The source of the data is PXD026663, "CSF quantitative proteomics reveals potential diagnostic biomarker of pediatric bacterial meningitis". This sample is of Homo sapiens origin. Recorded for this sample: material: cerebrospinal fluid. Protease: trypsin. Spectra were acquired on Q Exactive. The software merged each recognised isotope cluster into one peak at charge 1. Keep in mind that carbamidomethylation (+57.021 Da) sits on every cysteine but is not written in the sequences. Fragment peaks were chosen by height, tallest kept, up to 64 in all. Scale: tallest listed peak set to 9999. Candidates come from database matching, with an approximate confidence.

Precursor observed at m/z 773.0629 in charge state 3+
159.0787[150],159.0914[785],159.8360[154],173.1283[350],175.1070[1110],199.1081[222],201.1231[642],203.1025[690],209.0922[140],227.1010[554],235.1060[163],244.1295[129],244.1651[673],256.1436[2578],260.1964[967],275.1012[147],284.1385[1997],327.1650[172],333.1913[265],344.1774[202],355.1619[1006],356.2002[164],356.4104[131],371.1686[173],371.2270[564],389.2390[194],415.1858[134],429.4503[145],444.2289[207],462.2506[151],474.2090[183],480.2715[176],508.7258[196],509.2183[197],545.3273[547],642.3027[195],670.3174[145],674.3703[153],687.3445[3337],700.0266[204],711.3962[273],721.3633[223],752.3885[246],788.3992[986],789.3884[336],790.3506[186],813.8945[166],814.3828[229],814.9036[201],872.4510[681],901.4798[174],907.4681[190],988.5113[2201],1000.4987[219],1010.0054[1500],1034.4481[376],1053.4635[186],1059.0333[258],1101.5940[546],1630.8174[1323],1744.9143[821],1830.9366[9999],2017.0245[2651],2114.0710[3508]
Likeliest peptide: no confident match